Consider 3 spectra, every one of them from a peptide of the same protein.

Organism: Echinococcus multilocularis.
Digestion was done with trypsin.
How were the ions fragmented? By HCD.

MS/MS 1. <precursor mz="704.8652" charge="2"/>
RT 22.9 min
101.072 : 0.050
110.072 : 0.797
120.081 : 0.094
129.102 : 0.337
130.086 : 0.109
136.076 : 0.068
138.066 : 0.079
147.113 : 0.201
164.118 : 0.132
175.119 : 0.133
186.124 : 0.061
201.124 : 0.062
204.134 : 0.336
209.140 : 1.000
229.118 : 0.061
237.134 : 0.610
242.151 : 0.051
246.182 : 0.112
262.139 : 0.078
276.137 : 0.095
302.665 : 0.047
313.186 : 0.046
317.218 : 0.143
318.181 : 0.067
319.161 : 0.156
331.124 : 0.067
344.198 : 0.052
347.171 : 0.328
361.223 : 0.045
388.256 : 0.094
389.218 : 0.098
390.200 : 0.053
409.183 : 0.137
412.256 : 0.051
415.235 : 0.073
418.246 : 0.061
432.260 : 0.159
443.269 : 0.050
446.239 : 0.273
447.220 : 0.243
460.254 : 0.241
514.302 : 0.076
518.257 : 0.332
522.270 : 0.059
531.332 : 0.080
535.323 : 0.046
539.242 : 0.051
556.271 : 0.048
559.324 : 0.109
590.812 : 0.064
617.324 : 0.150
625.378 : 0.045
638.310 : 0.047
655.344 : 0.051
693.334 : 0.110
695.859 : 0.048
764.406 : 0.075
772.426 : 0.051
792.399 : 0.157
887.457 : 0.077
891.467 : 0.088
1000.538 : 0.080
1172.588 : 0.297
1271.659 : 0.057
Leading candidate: HVGDLGNVVAGADGK
Confidence: 99%
What each peak is:
ion	m/z
y1	147.113
y2	204.134
y3	319.161
y4	390.200
y5	447.220
y6	518.257
y7	617.324
y10	887.457
y11	1000.538
y13	1172.588
y14	1271.659
b2	237.134
b4	409.183
b5	522.270
b7	693.334
b7^2+	347.171
b8	792.399
b9	891.467
b9^2+	446.239
y1-H2O	129.102
y1-NH3	130.086
y2-H2O	186.124
a2	209.140
a8	764.406
p-H2O^2+	695.859
int(DL-CO)	201.124
int(DL)	229.118
int(NVV)	313.186
imm H	110.072

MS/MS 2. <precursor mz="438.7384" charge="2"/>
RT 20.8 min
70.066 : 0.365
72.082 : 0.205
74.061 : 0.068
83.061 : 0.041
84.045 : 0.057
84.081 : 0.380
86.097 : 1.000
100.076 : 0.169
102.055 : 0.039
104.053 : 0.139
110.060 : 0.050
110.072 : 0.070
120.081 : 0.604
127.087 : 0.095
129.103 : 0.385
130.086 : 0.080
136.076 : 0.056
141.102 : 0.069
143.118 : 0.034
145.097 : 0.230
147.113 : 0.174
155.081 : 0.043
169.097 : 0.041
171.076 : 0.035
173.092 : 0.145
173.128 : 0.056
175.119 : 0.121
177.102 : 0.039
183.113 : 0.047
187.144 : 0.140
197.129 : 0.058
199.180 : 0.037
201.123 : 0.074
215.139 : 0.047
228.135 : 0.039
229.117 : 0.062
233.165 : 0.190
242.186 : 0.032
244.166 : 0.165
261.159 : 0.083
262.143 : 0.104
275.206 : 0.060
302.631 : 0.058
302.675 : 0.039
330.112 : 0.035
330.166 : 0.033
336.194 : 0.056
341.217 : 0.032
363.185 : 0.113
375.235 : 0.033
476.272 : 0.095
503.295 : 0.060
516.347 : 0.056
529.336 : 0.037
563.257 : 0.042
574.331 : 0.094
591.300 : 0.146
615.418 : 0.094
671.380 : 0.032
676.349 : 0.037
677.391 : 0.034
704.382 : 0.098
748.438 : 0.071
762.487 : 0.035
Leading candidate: ATLDLTDK
Confidence: 99%
What each peak is:
ion	m/z
y1	147.113
y2	262.143
y3	363.185
y4	476.272
y5	591.300
y6	704.382
b2	173.092
y1-H2O	129.103
y1-NH3	130.086
b2-H2O	155.081
a2	145.097
int(TLD)	330.166
imm T	74.061
imm K-NH3	84.081
imm L/I	86.097

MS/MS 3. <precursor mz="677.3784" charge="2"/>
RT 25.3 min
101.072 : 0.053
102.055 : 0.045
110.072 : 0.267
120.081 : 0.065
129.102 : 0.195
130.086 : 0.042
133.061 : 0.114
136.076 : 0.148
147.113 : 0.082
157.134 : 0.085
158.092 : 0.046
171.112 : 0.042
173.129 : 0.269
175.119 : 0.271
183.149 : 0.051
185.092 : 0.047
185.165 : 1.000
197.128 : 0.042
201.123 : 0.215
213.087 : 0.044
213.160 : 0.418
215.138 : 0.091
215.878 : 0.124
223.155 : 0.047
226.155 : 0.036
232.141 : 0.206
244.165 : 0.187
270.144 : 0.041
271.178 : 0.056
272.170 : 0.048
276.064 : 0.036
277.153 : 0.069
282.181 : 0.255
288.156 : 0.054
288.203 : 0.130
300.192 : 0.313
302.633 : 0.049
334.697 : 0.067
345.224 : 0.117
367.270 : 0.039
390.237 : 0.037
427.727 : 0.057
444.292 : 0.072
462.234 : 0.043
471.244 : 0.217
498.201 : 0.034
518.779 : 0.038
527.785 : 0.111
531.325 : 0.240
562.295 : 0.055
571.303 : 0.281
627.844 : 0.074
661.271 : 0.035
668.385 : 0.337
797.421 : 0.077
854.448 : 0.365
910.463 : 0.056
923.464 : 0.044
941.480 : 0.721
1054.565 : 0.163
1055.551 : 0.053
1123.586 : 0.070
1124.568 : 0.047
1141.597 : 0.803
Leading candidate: VISLSGEHSVIGR
Confidence: 99%
What each peak is:
ion	m/z
y1	175.119
y2	232.141
y3	345.224
y4	444.292
y5	531.325
y6	668.385
y6^2+	334.697
y7	797.421
y8	854.448
y8^2+	427.727
y9	941.480
y9^2+	471.244
y10	1054.565
y10^2+	527.785
y11	1141.597
y11^2+	571.303
y12^2+	627.844
b2	213.160
b3	300.192
b9	910.463
y1-NH3	158.092
y9-H2O	923.464
y9-H2O^2+	462.234
y10-H2O^2+	518.779
y11-H2O	1123.586
y11-NH3	1124.568
y11-H2O^2+	562.295
b3-H2O	282.181
a2	185.165
int(IG)	171.112
int(IS-CO)	173.129
int(IS)	201.123
int(SLS-H2O)	270.144
int(SLS)	288.156
imm E	102.055
imm H	110.072

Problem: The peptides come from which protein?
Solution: Superoxide dismutase [Cu-Zn] (A0A068Y2L5).

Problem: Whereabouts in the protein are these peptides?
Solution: HVGDLGNVVAGADGK (77-91), ATLDLTDK (92-99), VISLSGEHSVIGR (100-112).

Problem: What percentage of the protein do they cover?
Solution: They account for 36 of the protein's 152 residues (24%).